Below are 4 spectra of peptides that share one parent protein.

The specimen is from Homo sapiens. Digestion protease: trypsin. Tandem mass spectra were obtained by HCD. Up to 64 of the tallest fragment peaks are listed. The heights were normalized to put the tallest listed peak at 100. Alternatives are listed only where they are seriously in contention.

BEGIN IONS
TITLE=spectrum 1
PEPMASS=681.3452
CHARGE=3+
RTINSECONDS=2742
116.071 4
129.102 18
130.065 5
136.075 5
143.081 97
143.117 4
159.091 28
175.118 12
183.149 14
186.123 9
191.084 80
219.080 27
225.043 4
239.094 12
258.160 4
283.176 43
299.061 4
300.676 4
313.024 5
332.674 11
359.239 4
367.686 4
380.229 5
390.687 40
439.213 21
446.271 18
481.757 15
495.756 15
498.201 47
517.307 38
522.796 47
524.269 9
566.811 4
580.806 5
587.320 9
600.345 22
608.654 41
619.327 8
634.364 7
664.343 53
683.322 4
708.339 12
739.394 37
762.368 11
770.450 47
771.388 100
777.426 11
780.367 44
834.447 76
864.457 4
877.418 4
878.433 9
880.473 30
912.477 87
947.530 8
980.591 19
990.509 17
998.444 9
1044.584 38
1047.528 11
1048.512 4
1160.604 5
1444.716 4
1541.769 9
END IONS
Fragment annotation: 175.118 y1 +R, 359.239 y3 +AL, 446.271 y4 +S, 517.307 y5 +A, 664.343 y6 +M[Oxidation], 332.674 y6 2+, 777.426 y7 +I, 834.447 y8 +G, 947.530 y9 +I, 1044.584 y10 +P, 522.796 y10 2+, 1444.716 y14, 1541.769 y15 +P, 771.388 y15 2+, 912.477 y18 2+ +PGK, 608.654 y18 3+, 219.080 b2 +SM, 998.444 b10, 600.345 y6-CH4SO, 300.676 y6-CH4SO 2+, 770.450 y8-CH4SO, 980.591 y10-CH4SO, 739.394 y15-CH4SO 2+, 880.473 y18-CH4SO 2+, 367.686 b8-H2O 2+, 191.084 a2, 186.123 int. GK, 283.176 int. PGK, 380.229 int. PGKP, 498.201 int. PPGMD
Suggested sequence: SMPGKPPGMDPIGIM[Oxidation]ASALR [0.99]

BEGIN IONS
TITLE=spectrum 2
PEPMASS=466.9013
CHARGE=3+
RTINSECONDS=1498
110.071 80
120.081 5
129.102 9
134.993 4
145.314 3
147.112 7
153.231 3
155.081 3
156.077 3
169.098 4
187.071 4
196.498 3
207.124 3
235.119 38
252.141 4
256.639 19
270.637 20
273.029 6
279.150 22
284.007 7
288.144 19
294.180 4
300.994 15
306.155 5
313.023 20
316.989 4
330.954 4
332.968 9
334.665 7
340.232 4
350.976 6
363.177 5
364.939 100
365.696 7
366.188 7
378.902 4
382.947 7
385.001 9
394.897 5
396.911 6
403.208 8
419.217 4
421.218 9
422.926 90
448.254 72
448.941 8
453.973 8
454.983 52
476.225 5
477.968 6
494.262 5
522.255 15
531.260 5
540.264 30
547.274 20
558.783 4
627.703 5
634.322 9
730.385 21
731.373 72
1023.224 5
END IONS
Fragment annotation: 147.112 y1 +K, 294.180 y2 +F, 448.254 y4 +PG, 634.322 y6 +GQ[Deamidated], 731.373 y7 +P, 366.188 y7 2+, 547.274 y10 2+ +PHQ, 235.119 b2 +HP, 306.155 b3 +A, 403.208 b4 +P, 540.264 b5 +H, 270.637 b5 2+, 334.665 b6 2+ +Q, 476.225 b9 2+ +PGQ[Deamidated], 129.102 y1-H2O, 288.144 b3-H2O, 522.255 b5-H2O, 207.124 a2, 155.081 int. PG, 169.098 int. PA, 187.071 int. GQ[Deamidated], 363.177 int. PHQ, 110.071 imm. H, 120.081 imm. F
Suggested sequence: HPAPHQPGQ[Deamidated]PGFK [0.99]

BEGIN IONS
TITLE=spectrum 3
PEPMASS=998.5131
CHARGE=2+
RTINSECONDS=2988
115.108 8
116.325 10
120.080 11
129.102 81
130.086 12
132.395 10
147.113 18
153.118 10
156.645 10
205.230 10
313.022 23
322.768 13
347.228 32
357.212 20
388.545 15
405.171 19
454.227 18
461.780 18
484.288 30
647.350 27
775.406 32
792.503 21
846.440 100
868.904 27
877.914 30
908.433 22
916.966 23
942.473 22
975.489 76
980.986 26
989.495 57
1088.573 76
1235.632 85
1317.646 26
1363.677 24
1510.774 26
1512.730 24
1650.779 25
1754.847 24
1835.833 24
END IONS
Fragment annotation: 147.113 y1 +K, 347.228 y3 +SL, 484.288 y4 +H, 647.350 y5 +Y, 775.406 y6 +Q, 846.440 y7 +A, 975.489 y8 +Q[Deamidated], 1088.573 y9 +L, 1235.632 y10 +F, 1363.677 y11 +Q, 1510.774 y12 +F, 1754.847 y14 +DE, 877.914 y14 2+, 357.212 b3 +IKD, 1512.730 b12, 868.904 b14 2+ +HS, 129.102 y1-H2O, 130.086 y1-NH3, 989.495 precursor-H2O 2+, 120.080 imm. F
Suggested sequence: IKDEFQFLQ[Deamidated]AQYHSLK [0.99]

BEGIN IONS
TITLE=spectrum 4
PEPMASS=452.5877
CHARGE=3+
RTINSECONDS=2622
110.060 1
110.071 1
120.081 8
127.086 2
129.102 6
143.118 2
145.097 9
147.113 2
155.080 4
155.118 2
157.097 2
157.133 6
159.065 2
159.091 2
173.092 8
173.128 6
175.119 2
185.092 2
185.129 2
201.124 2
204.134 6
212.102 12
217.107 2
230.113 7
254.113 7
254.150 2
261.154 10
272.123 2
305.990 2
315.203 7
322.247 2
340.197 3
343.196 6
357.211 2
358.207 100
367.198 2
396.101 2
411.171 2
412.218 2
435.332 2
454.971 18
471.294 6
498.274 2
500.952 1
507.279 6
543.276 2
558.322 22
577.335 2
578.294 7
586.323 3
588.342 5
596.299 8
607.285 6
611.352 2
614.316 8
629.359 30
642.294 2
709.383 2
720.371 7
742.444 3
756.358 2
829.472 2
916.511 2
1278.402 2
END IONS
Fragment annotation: 147.113 y1 +K, 204.134 y2 +G, 261.154 y3 +G, 358.207 y4 +P, 471.294 y5 +I, 558.322 y6 +S, 629.359 y7 +A, 742.444 y8 +L, 829.472 y9 +S, 916.511 y10 +S, 507.279 y11 2+ +P, 173.092 b2 +AT, 230.113 b3 +G, 343.196 b4 +L, 614.316 b7 +PSS, 129.102 y1-H2O, 340.197 y4-H2O, 611.352 y7-H2O, 498.274 y11-H2O 2+, 155.080 b2-H2O, 212.102 b3-H2O, 596.299 b7-H2O, 709.383 b8-H2O, 145.097 a2, 315.203 a4, 157.097 int. PS-CO, 157.133 int. LA-CO, 173.128 int. SL-CO, 185.092 int. PS, 185.129 int. LA, 201.124 int. SL, 254.113 int. PSS-H2O, 272.123 int. PSS, 543.276 int. PSSLAS
Suggested sequence: ATGLPSSLASIPGGK [0.99]

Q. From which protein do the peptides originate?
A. Transducin-like enhancer protein 3 (TLE3, Q04726).

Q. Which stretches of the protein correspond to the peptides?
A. HPAPHQPGQPGFK (7-19), IKDEFQFLQAQYHSLK (29-44), SMPGKPPGMDPIGIMASALR (339-358), ATGLPSSLASIPGGK (431-445).

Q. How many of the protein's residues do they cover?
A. 8% of the sequence (64 out of 772 residues).